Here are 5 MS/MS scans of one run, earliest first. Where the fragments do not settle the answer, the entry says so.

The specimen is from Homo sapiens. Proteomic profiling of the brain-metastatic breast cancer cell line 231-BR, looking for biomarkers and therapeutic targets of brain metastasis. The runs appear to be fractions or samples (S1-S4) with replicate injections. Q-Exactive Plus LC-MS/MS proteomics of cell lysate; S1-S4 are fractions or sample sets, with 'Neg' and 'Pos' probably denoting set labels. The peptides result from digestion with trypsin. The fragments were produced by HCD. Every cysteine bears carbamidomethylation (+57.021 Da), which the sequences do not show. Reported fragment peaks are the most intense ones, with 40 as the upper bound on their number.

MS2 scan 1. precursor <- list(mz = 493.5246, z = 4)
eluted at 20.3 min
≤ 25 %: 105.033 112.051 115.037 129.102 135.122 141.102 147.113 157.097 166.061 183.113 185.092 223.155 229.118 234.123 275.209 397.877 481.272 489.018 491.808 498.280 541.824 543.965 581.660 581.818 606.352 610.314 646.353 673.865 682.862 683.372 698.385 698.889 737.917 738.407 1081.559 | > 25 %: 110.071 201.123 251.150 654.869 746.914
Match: DLLHPSPEEEKRKHKK, 99%
Peaks accounted for:
mz,ion
110.07,imm(H)
129.10,y1-H2O
147.11,y1
157.10,int. PS-CO
185.09,int. PS
201.12,a2
223.16,int. LH-CO
229.12,b2
251.15,int. LH
275.21,y2
489.02,precursor-H2O 4+
498.28,y12 3+
541.82,y8 2+
543.97,y13 3+
581.66,y14 3+
606.35,y9 2+
646.35,y10-NH3 2+
654.87,y10 2+
698.39,y11 2+
698.89,y11 2+ isotope
738.41,y12-NH3 2+
746.91,y12 2+

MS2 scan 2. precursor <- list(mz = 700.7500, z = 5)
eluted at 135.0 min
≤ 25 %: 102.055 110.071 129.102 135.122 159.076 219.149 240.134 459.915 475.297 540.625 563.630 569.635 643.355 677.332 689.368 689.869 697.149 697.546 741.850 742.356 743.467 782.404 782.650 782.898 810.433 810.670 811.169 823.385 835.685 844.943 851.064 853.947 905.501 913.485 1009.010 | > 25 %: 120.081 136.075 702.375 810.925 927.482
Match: RALSSQHQARIEIESFYEGEDFSETLTRAK as its M+1 isotope, 90%
Peaks accounted for:
mz,ion
102.06,imm(E)
110.07,imm(H)
120.08,imm(F)
129.10,y1-H2O
136.08,imm(Y)
459.92,b12 3+
475.30,y4
540.63,b14 3+
569.64,b15 3+
643.36,b6
677.33,y12 2+
689.37,b12 2+
689.87,b12 2+ isotope
697.15,precursor-NH3 5+
741.85,y13 2+
742.36,y13 2+ isotope
810.43,b14 2+
823.39,y14 2+
844.94,b15-H2O 2+
853.95,b15 2+
905.50,y8
927.48,b16 2+
1009.01,b17 2+

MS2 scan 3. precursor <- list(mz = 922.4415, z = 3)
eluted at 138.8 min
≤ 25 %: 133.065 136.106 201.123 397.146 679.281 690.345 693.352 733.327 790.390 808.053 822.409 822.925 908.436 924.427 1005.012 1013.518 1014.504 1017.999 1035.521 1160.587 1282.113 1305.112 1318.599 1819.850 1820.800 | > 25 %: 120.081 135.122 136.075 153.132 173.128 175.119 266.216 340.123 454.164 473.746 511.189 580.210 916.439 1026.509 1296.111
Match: (pyro)-QGGGGGGGSVPGIERMGPGIDRLGGAGMER, 90%
Peaks accounted for:
mz,ion
175.12,y1
340.12,b5
397.15,b6
454.16,b7
473.75,y9 2+
511.19,b8
580.21,b9-H2O
679.28,b10-H2O
693.35,y14 2+
790.39,y8
916.44,precursor-H2O 3+
1026.51,y20-NH3 2+
1296.11,b29 2+
1819.85,b21

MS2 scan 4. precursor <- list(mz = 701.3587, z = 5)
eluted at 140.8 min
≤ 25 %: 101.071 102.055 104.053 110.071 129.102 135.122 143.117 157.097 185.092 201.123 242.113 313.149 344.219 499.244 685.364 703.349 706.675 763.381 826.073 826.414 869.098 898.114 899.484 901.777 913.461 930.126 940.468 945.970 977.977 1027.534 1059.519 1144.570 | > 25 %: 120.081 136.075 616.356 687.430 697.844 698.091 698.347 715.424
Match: GLFRAAVPSGASTGIYEALELRDNDKTRYM(ox)GK, 90%
Peaks accounted for:
mz,ion
102.06,imm(E)
104.05,imm(M)
120.08,imm(F)
129.10,y1-H2O
136.08,imm(Y)
143.12,a2
157.10,int. PS-CO
185.09,int. PS
242.11,int. PSG
313.15,int. PSGA
499.24,y8-NH3 2+
616.36,b6
687.43,a7
706.68,y17 3+
715.42,b7
763.38,y19 3+
826.07,y21 3+
826.41,y21 3+ isotope
899.48,y7
913.46,y15 2+
930.13,y25 3+
977.98,y16 2+
1059.52,y17 2+
1144.57,y19 2+

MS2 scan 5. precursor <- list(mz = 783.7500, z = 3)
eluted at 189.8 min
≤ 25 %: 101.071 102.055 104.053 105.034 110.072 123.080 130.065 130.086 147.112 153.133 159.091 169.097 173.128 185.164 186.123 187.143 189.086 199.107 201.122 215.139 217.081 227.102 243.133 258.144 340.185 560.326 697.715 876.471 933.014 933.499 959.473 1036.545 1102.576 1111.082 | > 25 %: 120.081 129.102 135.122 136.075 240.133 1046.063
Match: KEPELFQTVAEGLRQLYAQK as its M+1 isotope, 35% / KEPELFQTVAEGLRQLYAQ(deam)K, 15% / KEPELFQTVAEGLRQ(deam)LYAQK, 5% / KEPELFQ(deam)TVAEGLRQLYAQK, 5%
Peaks accounted for (best match):
mz,ion
101.07,imm(Q)
102.06,imm(E)
120.08,imm(F)
129.10,y1-H2O
130.09,y1-NH3
136.08,imm(Y)
147.11,y1
169.10,b3-H2O 2+
240.13,b2-H2O
258.14,b2
340.19,int. PEL
697.72,y18 3+
876.47,y15 2+
933.01,y16 2+
1046.06,y18 2+